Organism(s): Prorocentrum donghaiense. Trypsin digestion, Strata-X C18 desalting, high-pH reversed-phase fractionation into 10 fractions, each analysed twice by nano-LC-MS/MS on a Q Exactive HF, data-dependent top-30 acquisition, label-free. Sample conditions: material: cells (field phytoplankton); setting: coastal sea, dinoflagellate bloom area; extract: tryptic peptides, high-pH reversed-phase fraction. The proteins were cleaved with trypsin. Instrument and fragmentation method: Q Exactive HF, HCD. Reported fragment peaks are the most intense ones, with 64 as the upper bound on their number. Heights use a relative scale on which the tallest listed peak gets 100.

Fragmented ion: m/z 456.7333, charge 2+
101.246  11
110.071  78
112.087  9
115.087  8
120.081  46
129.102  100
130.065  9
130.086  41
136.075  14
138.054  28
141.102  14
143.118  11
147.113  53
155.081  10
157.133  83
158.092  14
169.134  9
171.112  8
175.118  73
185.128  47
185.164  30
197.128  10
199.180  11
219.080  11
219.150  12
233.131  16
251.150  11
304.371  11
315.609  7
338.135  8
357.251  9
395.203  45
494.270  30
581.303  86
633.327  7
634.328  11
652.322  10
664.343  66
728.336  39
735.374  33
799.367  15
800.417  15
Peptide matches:
1. LAM[Oxidation]SVGYR	very high, 99%
Monoisotopic mass: 911.4535 Da
Bond coverage: 6 of 7
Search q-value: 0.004
Protein match: Acetyl-CoA carboxylase (PCOR1329_LOCUS72362, A0ABN9X0Q4)
Position in protein: 305-312
Order taken from the database: G6-Y7
Annotated peaks: 175.118 (y1); 395.203 (y3); 494.270 (y4); 581.303 (y5); 728.336 (y6); 799.367 (y7); 185.128 (b2); 158.092 (y1-NH3); 664.343 (y6-CH4SO); 735.374 (y7-CH4SO); 157.133 (a2); 112.087 (immonium R-NH3); 136.075 (immonium Y)